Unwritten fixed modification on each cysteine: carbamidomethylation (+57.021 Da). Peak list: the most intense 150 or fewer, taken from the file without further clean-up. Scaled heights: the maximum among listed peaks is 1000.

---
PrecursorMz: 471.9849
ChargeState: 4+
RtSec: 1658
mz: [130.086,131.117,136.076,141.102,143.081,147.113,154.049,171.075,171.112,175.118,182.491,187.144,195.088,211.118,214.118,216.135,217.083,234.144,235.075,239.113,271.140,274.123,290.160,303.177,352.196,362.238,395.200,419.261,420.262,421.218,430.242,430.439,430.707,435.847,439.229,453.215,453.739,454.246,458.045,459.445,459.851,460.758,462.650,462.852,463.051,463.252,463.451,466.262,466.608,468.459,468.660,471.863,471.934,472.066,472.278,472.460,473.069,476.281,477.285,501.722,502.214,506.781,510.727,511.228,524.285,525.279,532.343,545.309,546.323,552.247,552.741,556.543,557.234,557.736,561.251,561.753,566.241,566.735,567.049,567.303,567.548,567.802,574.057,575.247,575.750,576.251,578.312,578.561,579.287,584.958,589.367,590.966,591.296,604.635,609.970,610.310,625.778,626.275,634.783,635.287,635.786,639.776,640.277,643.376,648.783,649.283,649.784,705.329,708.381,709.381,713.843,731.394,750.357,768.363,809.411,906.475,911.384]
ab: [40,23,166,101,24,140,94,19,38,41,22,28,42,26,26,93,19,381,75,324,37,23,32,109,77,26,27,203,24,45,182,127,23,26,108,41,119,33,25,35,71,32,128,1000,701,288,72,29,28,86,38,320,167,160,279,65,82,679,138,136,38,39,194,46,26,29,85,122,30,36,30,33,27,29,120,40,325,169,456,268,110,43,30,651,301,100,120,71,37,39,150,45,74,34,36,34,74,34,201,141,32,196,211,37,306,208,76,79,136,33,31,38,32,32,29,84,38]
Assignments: {"147.113": "y1", "234.144": "y2", "476.281": "y3", "589.367": "y4", "239.113": "b2", "352.196": "b3", "439.229": "b4", "768.363": "b7", "453.215": "b8²⁺", "510.727": "b9²⁺", "575.247": "b10²⁺", "648.783": "b11²⁺", "705.329": "b12²⁺", "130.086": "y1-NH3", "216.135": "y2-H2O", "421.218": "b4-H2O", "750.357": "b7-H2O", "501.722": "b9-H2O²⁺", "502.214": "b9-NH3²⁺", "566.241": "b10-H2O²⁺", "566.735": "b10-NH3²⁺", "639.776": "b11-H2O²⁺", "211.118": "a2", "477.285": "y3 iso1", "511.228": "b9²⁺ iso1", "575.750": "b10²⁺ iso1", "576.251": "b10²⁺ iso2", "640.277": "b11-H2O²⁺ iso1", "649.283": "b11²⁺ iso1", "649.784": "b11²⁺ iso2"}
Proposed peptide: HTLSSQNHDEFLK(gg)SK (almost certain, 99%)
Elemental formula: C80H125N25O28
Theoretical neutral mass: 1883.9126 Da
Precursor neutral mass: 1883.910 Da
Residues whose order the peaks leave open: H1-T2, S5-N7

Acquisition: The sample comes from Mus musculus. Sample conditions: material: macrophages; treatment: vehicle (PBS); extract: K-ε-GG ubiquitin remnant peptide enrichment. The sample was digested using trypsin. Run on Q Exactive, fragmented with HCD.